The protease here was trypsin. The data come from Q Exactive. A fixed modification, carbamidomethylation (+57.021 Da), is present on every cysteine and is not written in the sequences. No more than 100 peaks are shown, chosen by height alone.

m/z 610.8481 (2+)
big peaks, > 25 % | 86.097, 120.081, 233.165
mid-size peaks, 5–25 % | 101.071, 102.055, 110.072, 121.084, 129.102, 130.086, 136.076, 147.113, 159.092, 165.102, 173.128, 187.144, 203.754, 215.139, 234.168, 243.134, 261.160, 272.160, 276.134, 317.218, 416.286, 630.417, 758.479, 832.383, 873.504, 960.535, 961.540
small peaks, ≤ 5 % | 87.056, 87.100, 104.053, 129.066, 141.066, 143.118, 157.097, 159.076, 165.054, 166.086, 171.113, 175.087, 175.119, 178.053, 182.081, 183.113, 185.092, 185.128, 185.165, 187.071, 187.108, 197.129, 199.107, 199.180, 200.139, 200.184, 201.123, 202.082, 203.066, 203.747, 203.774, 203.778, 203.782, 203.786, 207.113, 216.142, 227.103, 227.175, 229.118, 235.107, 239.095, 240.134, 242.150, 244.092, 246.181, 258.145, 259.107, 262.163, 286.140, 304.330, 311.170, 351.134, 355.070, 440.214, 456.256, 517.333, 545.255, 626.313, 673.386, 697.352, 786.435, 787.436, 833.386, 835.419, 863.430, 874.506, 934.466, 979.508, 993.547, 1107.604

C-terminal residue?
Residue: lysine (K).

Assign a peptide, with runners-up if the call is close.
LFSDGALTVAVK [very high, 99%]

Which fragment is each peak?
  147.113 y1 +K
  246.181 y2 +V
  317.218 y3 +A
  416.286 y4 +V
  517.333 y5 +T
  630.417 y6 +L
  758.479 y8 +GA
  873.504 y9 +D
  960.535 y10 +S
  1107.604 y11 +F
  261.160 b2 +LF
  129.102 y1-H2O
  130.086 y1-NH3
  233.165 a2
  101.071 internal GA-CO
  129.066 internal GA
  143.118 internal VA-CO
  171.113 internal VA
  173.128 internal TV-CO
  183.113 internal TV-H2O
  185.128 internal AL
  187.144 internal LT-CO
  197.129 internal LT-H2O
  201.123 internal TV
  203.066 internal SD
  207.113 internal FS-CO
  215.139 internal LT
  235.107 internal FS
  242.150 internal GAL
  244.092 internal DGA
  272.160 internal TVA
  86.097 imm. L/I
  120.081 imm. F
  87.100 imm. L/I 13C
  121.084 imm. F 13C
  216.142 internal LT 13C
  234.168 a2 13C
  262.163 b2 13C
  874.506 y9 13C
  961.540 y10 13C

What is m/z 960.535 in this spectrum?
Ion y10 is the peak at m/z 960.535: the last 10 residues (SDGALTVAVK), charge 1+.

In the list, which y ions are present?
y1, y2, y3, y4, y5, y6, y8, y9, y10 and y11.

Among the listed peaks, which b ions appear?
b2.